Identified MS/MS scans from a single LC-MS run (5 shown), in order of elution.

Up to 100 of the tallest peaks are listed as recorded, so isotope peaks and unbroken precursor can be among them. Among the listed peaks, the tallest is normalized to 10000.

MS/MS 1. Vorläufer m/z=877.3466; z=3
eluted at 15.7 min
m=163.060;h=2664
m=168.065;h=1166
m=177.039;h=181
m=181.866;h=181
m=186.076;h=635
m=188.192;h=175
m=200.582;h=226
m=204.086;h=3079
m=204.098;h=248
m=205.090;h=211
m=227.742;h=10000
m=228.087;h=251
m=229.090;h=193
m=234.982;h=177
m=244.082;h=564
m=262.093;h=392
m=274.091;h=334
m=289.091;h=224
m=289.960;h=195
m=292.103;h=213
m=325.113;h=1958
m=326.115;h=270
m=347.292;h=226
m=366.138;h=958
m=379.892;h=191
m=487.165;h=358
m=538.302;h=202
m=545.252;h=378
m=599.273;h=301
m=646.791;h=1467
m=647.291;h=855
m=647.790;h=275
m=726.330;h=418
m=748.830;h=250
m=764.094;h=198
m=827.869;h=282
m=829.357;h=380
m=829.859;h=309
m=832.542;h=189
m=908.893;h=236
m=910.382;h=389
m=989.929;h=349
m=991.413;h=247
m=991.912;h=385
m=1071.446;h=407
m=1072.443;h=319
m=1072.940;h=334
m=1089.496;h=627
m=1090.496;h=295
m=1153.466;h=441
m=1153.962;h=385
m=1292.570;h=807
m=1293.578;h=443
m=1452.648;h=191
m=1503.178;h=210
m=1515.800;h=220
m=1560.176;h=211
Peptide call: C[Carbamidomethyl]QEEVNQTNK carrying about 1378 Da of N-glycan of unsettled composition, taking the precursor as the M+2 isotope peak
P(correct): 90%
Interpreted peaks: 1089.50 is y9; 545.25 is y9²⁺; 289.09 is b2; 168.07 is ox HexNAc-2H2O; 186.08 is ox HexNAc-H2O; 204.09 is ox HexNAc; 366.14 is ox HexHexNAc; 1071.45 is Y5²⁺; 1452.65 is Y1; 205.09 is ox HexNAc 13C; 1090.50 is y9 13C

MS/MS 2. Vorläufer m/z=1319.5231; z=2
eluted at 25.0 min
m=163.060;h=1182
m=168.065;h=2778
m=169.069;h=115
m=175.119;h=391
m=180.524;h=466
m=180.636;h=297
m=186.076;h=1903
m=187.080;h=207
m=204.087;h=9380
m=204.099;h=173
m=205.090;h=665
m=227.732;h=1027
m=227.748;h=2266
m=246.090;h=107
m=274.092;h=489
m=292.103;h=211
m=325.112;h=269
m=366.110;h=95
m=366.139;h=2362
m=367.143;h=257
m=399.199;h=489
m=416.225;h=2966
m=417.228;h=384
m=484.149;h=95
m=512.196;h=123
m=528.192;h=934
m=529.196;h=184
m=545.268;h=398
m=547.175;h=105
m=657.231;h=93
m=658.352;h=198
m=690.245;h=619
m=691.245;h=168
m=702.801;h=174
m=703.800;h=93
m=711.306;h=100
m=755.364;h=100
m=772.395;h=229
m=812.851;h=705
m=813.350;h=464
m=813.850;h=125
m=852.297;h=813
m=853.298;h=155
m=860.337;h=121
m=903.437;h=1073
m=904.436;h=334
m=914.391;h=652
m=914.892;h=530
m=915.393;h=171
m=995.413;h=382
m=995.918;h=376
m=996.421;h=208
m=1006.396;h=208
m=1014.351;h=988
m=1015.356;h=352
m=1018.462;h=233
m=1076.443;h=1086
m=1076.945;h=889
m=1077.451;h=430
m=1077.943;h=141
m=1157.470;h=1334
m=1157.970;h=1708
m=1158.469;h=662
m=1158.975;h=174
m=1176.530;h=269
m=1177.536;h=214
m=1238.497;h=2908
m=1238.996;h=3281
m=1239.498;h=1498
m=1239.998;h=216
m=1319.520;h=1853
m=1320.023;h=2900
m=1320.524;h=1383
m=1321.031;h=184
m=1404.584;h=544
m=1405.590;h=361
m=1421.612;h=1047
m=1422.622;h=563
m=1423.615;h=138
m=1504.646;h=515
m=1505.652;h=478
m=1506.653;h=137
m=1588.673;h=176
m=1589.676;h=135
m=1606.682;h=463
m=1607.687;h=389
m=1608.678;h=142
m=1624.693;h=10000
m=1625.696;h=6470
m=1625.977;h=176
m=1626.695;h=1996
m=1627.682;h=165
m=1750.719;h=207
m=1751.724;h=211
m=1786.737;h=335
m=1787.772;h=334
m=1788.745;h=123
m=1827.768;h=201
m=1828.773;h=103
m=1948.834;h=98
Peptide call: MNGTDMNLEPGSR carrying about 1216 Da of N-glycan of unsettled composition
P(correct): 90%
Interpreted peaks: 175.12 is y1; 416.23 is y4; 545.27 is y5; 658.35 is y6; 772.40 is y7; 903.44 is y8; 1018.46 is y9; 1176.53 is y11; 246.09 is b2; 1006.40 is b9; 399.20 is y4-NH3; 755.36 is y7-NH3; 168.07 is ox HexNAc-2H2O; 186.08 is ox HexNAc-H2O; 204.09 is ox HexNAc; 366.14 is ox HexHexNAc; 528.19 is ox Hex2HexNAc; 812.85 is Y1²⁺; 914.39 is Y2²⁺; 995.41 is Y3²⁺; 1076.44 is Y4²⁺; 1157.47 is Y5²⁺; 1421.61 is Y0; 1624.69 is Y1; 1827.77 is Y2; 1319.52 is precursor²⁺; 169.07 is ox HexNAc-2H2O 13C; 187.08 is ox HexNAc-H2O 13C; 205.09 is ox HexNAc 13C; 367.14 is ox HexHexNAc 13C; 417.23 is y4 13C; 529.20 is ox Hex2HexNAc 13C; 813.35 is Y1²⁺ 13C; 813.85 is Y1²⁺ 13C2; 904.44 is y8 13C; 914.89 is Y2²⁺ 13C; 915.39 is Y2²⁺ 13C2; 995.92 is Y3²⁺ 13C; 996.42 is Y3²⁺ 13C2; 1076.95 is Y4²⁺ 13C; 1077.45 is Y4²⁺ 13C2; 1077.94 is Y4²⁺ 13C3; 1157.97 is Y5²⁺ 13C; 1158.47 is Y5²⁺ 13C2; 1158.98 is Y5²⁺ 13C3; 1177.54 is y11 13C; 1320.02 is precursor²⁺ 13C; 1320.52 is precursor²⁺ 13C2; 1321.03 is precursor²⁺ 13C3; 1422.62 is Y0 13C; 1423.62 is Y0 13C2; 1625.70 is Y1 13C; 1626.70 is Y1 13C2; 1828.77 is Y2 13C

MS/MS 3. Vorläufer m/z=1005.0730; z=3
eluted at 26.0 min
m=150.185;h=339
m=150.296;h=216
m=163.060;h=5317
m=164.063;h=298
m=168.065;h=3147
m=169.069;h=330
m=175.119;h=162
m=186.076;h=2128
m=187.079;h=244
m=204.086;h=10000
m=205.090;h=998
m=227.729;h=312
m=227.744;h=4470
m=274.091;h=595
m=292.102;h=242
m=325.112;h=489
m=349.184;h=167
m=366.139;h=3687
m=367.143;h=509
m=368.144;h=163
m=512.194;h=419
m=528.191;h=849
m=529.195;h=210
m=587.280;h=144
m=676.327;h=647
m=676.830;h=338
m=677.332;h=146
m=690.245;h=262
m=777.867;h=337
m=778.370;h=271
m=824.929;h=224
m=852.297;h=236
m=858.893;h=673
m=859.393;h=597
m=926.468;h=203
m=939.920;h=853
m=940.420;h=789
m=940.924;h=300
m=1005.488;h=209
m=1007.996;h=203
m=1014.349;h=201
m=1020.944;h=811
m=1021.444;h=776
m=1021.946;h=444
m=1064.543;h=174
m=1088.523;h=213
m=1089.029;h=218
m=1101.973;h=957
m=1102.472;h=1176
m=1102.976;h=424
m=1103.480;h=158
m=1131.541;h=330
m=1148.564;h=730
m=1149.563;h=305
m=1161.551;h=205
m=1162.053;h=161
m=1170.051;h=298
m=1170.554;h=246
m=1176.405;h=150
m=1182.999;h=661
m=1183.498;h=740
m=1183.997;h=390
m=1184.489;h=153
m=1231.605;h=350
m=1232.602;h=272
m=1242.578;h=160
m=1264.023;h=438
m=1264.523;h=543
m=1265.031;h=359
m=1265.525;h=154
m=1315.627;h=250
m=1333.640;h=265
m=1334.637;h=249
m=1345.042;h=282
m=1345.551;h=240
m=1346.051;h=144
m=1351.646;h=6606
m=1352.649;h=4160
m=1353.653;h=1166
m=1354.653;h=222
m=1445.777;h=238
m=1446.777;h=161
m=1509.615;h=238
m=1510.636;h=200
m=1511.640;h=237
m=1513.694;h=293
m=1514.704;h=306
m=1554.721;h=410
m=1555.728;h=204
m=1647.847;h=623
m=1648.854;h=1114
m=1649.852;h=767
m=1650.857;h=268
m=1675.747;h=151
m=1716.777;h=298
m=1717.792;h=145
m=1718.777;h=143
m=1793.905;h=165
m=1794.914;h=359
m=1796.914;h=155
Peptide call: GTEWLVNSSR, glycosylated (about 1865 Da of glycan, composition uncertain)
P(correct): 90%
Interpreted peaks: 175.12 is y1; 349.18 is y3; 587.28 is b5; 168.07 is ox HexNAc-2H2O; 186.08 is ox HexNAc-H2O; 204.09 is ox HexNAc; 366.14 is ox HexHexNAc; 528.19 is ox Hex2HexNAc; 676.33 is Y1²⁺; 777.87 is Y2²⁺; 858.89 is Y3²⁺; 939.92 is Y4²⁺; 1020.94 is Y5²⁺; 1148.56 is Y0; 1351.65 is Y1; 1554.72 is Y2; 1716.78 is Y3; 169.07 is ox HexNAc-2H2O 13C; 187.08 is ox HexNAc-H2O 13C; 205.09 is ox HexNAc 13C; 367.14 is ox HexHexNAc 13C; 368.14 is ox HexHexNAc 13C2; 529.20 is ox Hex2HexNAc 13C; 676.83 is Y1²⁺ 13C; 677.33 is Y1²⁺ 13C2; 778.37 is Y2²⁺ 13C; 859.39 is Y3²⁺ 13C; 940.42 is Y4²⁺ 13C; 940.92 is Y4²⁺ 13C2; 1021.44 is Y5²⁺ 13C; 1021.95 is Y5²⁺ 13C2; 1149.56 is Y0 13C; 1352.65 is Y1 13C; 1353.65 is Y1 13C2; 1354.65 is Y1 13C3; 1555.73 is Y2 13C; 1717.79 is Y3 13C

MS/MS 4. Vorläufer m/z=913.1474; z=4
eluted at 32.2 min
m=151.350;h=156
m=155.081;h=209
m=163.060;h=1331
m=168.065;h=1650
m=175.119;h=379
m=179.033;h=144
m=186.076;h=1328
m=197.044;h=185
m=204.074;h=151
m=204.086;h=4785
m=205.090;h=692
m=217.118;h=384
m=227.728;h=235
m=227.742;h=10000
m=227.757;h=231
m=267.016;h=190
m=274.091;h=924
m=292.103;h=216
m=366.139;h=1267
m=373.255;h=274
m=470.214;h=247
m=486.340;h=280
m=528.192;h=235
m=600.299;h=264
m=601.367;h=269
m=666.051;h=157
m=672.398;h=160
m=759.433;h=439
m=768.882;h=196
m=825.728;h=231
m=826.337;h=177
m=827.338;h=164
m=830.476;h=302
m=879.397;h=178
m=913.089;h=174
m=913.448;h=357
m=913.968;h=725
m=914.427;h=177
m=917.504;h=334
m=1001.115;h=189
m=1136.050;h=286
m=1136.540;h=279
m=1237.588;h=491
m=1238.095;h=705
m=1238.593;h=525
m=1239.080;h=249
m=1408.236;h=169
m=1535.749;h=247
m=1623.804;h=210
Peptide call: YTC[Carbamidomethyl]TAQTIVDNSSASADLVVR, glycosylated (about 1378 Da of glycan, composition uncertain)
P(correct): 90%
Interpreted peaks: 175.12 is y1; 373.26 is y3; 486.34 is y4; 601.37 is y5; 672.40 is y6; 759.43 is y7; 830.48 is y8; 917.50 is y9; 826.34 is b7; 168.07 is ox HexNAc-2H2O; 186.08 is ox HexNAc-H2O; 204.09 is ox HexNAc; 366.14 is ox HexHexNAc; 528.19 is ox Hex2HexNAc; 1001.12 is Y4³⁺; 1136.05 is Y0²⁺; 1237.59 is Y1²⁺; 205.09 is ox HexNAc 13C; 827.34 is b7 13C; 1238.10 is Y1²⁺ 13C; 1238.59 is Y1²⁺ 13C2

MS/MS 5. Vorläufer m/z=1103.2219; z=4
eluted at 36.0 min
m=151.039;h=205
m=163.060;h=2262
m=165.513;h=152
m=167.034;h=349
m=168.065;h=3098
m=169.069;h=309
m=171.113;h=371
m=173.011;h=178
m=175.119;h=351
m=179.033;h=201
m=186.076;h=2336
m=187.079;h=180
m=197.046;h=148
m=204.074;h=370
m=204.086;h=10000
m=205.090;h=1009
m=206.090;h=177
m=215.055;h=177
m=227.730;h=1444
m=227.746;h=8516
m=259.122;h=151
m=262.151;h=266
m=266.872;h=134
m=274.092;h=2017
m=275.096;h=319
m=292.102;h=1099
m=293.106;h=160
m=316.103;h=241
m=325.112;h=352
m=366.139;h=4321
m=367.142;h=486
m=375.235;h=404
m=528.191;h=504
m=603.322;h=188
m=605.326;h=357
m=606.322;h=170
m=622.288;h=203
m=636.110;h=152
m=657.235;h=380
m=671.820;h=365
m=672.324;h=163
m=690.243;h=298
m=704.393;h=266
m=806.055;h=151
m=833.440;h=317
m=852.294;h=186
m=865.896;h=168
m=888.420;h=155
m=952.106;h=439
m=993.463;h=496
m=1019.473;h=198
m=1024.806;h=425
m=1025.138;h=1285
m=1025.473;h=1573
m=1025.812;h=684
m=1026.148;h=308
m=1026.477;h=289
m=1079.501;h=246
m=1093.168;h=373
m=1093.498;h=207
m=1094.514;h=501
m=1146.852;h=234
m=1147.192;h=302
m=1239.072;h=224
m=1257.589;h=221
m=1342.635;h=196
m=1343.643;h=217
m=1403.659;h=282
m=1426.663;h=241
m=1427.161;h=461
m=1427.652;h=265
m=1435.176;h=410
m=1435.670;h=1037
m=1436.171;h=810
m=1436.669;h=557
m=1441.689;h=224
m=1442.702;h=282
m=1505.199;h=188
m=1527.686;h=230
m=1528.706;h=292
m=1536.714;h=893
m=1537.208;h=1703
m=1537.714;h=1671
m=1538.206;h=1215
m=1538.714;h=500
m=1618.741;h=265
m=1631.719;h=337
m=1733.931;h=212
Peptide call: GIASLTM[Oxidation]DTHEAVVGNYTC[Carbamidomethyl]EVTELSR plus an N-glycan near 1541 Da; its composition is open
P(correct): 90%
Interpreted peaks: 175.12 is y1; 262.15 is y2; 375.24 is y3; 605.33 is y5; 704.39 is y6; 833.44 is y7; 993.46 is y8; 1094.51 is y9; 1257.59 is y10; 1527.69 is y13; 171.11 is b2; 622.29 is b12²⁺; 1342.64 is b13; 671.82 is b13²⁺; 1441.69 is b14; 888.42 is b17²⁺; 168.07 is ox HexNAc-2H2O; 186.08 is ox HexNAc-H2O; 204.09 is ox HexNAc; 366.14 is ox HexHexNAc; 528.19 is ox Hex2HexNAc; 1024.81 is Y1³⁺; 1435.18 is Y0²⁺; 1536.71 is Y1²⁺; 169.07 is ox HexNAc-2H2O 13C; 187.08 is ox HexNAc-H2O 13C; 205.09 is ox HexNAc 13C; 367.14 is ox HexHexNAc 13C; 672.32 is b13²⁺ 13C; 1025.14 is Y1³⁺ 13C; 1025.47 is Y1³⁺ 13C2; 1025.81 is Y1³⁺ 13C3; 1343.64 is b13 13C; 1435.67 is Y0²⁺ 13C; 1436.17 is Y0²⁺ 13C2; 1436.67 is Y0²⁺ 13C3; 1442.70 is b14 13C; 1537.21 is Y1²⁺ 13C; 1537.71 is Y1²⁺ 13C2; 1538.21 is Y1²⁺ 13C3

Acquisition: Cleaved with trypsin. Fragmentation technique: HCD.